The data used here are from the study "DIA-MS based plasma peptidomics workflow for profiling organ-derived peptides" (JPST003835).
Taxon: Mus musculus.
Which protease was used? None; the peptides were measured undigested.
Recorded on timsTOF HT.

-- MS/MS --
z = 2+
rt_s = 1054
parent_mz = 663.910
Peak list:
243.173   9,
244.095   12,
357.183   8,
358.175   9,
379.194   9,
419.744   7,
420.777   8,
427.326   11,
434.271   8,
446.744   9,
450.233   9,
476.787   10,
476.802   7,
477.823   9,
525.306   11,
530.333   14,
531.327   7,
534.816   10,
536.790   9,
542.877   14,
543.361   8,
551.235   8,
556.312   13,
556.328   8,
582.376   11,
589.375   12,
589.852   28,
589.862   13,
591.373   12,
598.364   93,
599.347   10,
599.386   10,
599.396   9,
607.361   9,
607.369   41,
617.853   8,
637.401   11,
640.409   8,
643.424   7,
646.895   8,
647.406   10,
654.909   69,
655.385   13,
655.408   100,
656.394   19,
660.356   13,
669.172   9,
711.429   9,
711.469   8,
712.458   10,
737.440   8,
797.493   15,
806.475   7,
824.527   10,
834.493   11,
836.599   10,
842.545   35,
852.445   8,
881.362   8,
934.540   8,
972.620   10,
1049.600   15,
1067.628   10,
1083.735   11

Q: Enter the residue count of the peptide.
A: 12 residues long.

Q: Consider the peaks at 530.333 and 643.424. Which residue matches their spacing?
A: The residue matching the gap of 113.091 is leucine or isoleucine (L/I), residue mass 113.084.

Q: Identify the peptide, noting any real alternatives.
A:
- ENLKAKLAQAKL | very strong

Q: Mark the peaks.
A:
- 243.173: y2-NH3
- 244.095: b2
- 357.183: b3
- 525.306: b10-H2O 2+
- 530.333: y5
- 556.312: b5
- 589.852: b11-NH3 2+
- 598.364: b11 2+
- 599.386: y11 2+
- 643.424: y6
- 654.909: parent-H2O 2+
- 655.408: parent-NH3 2+
- 797.493: b7
- 842.545: y8
- 1067.628: b10
- 1083.735: y10

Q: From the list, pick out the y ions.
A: y5, y6, y8, y10 and y11.

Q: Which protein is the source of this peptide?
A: Isocitrate dehydrogenase [NADP] cytoplasmic (Idh1, O88844), residues 403 to 414.

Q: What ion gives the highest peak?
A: Ion: parent-NH3 2+. m/z: 655.408. Corresponds to the whole peptide after loss of ammonia.